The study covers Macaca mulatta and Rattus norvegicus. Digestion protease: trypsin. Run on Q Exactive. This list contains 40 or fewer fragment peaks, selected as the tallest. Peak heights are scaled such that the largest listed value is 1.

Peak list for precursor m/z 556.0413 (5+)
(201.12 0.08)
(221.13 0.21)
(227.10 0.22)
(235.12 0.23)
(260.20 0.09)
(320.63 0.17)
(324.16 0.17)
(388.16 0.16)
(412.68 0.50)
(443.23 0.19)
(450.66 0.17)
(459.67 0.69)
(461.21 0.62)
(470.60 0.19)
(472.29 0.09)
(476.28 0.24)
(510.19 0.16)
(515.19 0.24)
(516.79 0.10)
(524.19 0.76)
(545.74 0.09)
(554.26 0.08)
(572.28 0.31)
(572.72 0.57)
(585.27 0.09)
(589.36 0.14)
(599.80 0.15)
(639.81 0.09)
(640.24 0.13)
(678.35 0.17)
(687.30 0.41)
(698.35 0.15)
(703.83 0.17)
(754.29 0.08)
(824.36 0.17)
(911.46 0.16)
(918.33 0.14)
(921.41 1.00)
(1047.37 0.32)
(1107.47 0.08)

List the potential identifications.
HSYHDYDEPPEEGLWPHDEGGPGR
Assignment confidence: 99%
Other candidates: none in contention

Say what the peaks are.
- 921.41: y9
- 524.19: b8++
- 459.67: b7++
- 461.21: y9++
- 572.72: b9++
- 412.68: y8++
- 687.30: y7
- 1047.37: b8
- 572.28: y6
- 515.19: b8-H2O++
- 235.12: PH internal
- 227.10: EP internal
- 443.23: y5
- 320.63: b5++
- 450.66: b7-H2O++
- 824.36: y8
- 703.83: y13++
- 324.16: EPP internal
- 388.16: b3
- 918.33: b7
- 640.24: b5
- 545.74: y10-NH3++
- 554.26: y10++

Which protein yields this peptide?
Protein bassoon (Bsn, O88778, Rattus norvegicus), residues 3609 to 3632 (other genes whose proteins hold it: 2).

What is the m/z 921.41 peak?
m/z 921.41 is identified as y9, representing the last 9 residues (PHDEGGPGR), charge 1+.

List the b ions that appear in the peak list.
b3, b5, b7, b8 and b9.